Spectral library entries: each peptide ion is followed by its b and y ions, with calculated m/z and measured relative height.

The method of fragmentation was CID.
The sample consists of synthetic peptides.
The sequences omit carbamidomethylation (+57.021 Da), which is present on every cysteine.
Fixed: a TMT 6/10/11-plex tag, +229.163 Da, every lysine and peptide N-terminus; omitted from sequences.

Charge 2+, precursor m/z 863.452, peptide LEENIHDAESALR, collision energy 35
	343.254[14] b1
	359.240[4] y3
	446.272[15] y4
	472.297[22] b2
	483.266[2] b6²⁺
	506.265[1] y9²⁺
	540.780[7] b7²⁺
	575.315[3] y5
	576.298[10] b8²⁺
	601.339[19] b3
	627.807[2] y11²⁺
	640.820[14] b9²⁺
	646.352[100] y6
	684.336[8] b10²⁺
	692.329[3] y12²⁺
	715.382[22] b4
	719.854[12] b11²⁺
	761.379[14] y7
	776.396[8] b12²⁺
	828.466[33] b5
	898.438[23] y8
	965.525[12] b6
	1011.522[4] y9
	1080.552[63] b7
	1125.565[13] y10
	1151.589[10] b8
	1254.607[11] y11
	1280.632[13] b9
	1367.664[4] b10
	1383.650[14] y12
	1438.701[2] b11
	1551.785[15] b12

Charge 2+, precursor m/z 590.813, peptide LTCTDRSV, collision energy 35
	205.118[2] y2
	343.254[20] b1
	361.219[66] y3
	444.302[12] b2
	476.246[5] y4
	488.758[76] b6²⁺
	532.274[34] b7²⁺
	577.294[7] y5
	604.333[7] b3
	705.380[12] b4
	737.325[7] y6
	820.407[100] b5
	838.372[32] y7

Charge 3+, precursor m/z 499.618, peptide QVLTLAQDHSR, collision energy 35
	175.119[17] y1
	200.109[27] y3²⁺
	257.622[20] y4²⁺
	262.151[80] y2
	321.651[33] y5²⁺
	357.170[37] y6²⁺
	358.229[3] b1
	399.210[100] y3
	413.712[97] y7²⁺
	457.297[7] b2
	464.236[47] y8²⁺
	514.237[57] y4
	520.778[17] y9²⁺
	570.381[13] b3
	618.351[70] b9²⁺
	642.295[87] y5
	661.867[63] b10²⁺
	671.429[37] b4
	713.333[90] y6
	784.513[10] b5
	826.417[27] y7
	855.550[3] b6
	927.464[3] y8
	1098.636[13] b8